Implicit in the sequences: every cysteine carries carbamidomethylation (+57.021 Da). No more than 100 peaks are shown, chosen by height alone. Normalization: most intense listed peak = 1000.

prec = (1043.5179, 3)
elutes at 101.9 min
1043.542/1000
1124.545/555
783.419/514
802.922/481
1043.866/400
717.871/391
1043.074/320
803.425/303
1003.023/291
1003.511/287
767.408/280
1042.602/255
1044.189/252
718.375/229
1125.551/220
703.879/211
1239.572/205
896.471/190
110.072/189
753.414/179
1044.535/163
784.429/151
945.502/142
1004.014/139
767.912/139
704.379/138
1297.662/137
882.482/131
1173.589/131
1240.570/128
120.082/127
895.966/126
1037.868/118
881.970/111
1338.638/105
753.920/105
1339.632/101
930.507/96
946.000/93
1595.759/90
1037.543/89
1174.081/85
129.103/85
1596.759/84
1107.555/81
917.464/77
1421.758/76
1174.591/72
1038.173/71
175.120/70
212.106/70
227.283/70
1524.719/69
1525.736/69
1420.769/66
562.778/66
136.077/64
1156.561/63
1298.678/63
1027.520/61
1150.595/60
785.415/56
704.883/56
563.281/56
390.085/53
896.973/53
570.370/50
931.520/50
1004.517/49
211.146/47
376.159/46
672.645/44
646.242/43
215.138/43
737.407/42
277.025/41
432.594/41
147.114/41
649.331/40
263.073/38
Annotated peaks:
y1: 175.12
y6: 783.42
y9: 1124.55
y9^2+: 562.78
y10: 1239.57
y11: 1338.64
y12: 1524.72
y13: 1595.76
b12^2+: 717.87
b13^2+: 767.41
b14^2+: 802.92
b15^2+: 895.97
b16^2+: 945.50
b17^2+: 1003.02
b19-NH3^2+: 1107.56
Imm-H: 110.07
Imm-F: 120.08
Imm-Y: 136.08
y9^2+ isotope: 563.28
b12^2+ isotope: 718.38
b13^2+ isotope: 767.91
y6 isotope: 784.43
b14^2+ isotope: 803.43
b15^2+ isotope: 896.47
b15^2+ 2nd isotope: 896.97
b16^2+ isotope: 946.00
y9 isotope: 1125.55
y10 isotope: 1240.57
y11 isotope: 1339.63
y13 isotope: 1596.76
Rank 1: IGLAEEIRHMFHVAWVDPEDPYKGYR, probability 90%
Modifications: none; Elemental formula: C144H210N38O39S; Bonds covered: 8 of 25; Protein match: Acetyl-CoA carboxylase 1 (ACACA, Q13085); Protein's organism: Homo sapiens; Precursor neutral mass: 3127.532 Da; Stretches of unproven order: I1-H12, P18-D20, P21-Y25

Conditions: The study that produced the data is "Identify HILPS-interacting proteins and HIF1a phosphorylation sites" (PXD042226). Material from Homo sapiens was analysed. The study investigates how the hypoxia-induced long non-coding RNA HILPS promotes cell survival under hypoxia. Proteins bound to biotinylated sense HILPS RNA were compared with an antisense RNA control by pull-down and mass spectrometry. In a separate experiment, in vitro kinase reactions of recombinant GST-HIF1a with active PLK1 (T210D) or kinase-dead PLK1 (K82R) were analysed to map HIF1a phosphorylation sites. Proteolytic enzyme: trypsin. Tandem mass spectra were obtained on Q Exactive by means of HCD fragmentation.